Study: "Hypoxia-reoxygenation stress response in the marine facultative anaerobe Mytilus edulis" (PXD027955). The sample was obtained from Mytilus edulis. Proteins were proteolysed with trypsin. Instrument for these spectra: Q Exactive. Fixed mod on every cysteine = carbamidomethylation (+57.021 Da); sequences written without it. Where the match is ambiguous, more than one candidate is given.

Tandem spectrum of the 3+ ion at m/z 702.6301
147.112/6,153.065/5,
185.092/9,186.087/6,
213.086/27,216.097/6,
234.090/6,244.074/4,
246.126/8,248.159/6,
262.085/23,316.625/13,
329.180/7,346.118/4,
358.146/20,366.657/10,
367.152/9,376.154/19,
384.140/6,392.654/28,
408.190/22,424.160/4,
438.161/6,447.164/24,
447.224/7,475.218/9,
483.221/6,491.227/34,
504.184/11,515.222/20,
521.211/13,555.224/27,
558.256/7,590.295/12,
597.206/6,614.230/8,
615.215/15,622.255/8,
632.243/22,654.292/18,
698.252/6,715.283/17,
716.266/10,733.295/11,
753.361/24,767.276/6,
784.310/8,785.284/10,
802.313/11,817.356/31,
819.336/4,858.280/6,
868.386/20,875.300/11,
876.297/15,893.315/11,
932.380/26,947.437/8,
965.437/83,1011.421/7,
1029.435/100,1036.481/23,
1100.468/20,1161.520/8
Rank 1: TCNAGQTCIAPDYVM[+15.9949]CTK [firm]
Molecular formula: C84H136N24O31S4
Calculated monoisotopic mass: 2104.8686 Da
Precursor mass error: -0.1 ppm
Bond coverage: 15 of 17
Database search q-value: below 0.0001
Measured neutral mass: 2104.868 Da
Stretches of unproven order: T1-C2, N3-A4
Peak identities: y1 at 147.112 | int. PD-CO at 185.092 | int. NA at 186.087 | int. PD at 213.086 | a2 at 234.090 | b2-H2O at 244.074 | y2 at 248.159 | b2 at 262.085 | int. CNA at 346.118 | y3 at 408.190 | b4 at 447.164 | int. PDYV at 475.218 | y8-CH4SO 2+ at 483.221 | y4-CH4SO at 491.227 | b5 at 504.184 | y8 2+ at 515.222 | y4 at 555.224 | y5-CH4SO at 590.295 | b6-H2O at 614.230 | b6-NH3 at 615.215 | int. PDYVM[+15.9949] at 622.255 | b6 at 632.243 | y5 at 654.292 | b7-H2O at 715.283 | b7-NH3 at 716.266 | b7 at 733.295 | y6-CH4SO at 753.361 | y6 at 817.356 | y7-CH4SO at 868.386 | b8-NH3 at 876.297 | b8 at 893.315 | y7 at 932.380 | y8-CH4SO at 965.437 | y8-H2O at 1011.421 | y8 at 1029.435 | y9 at 1100.468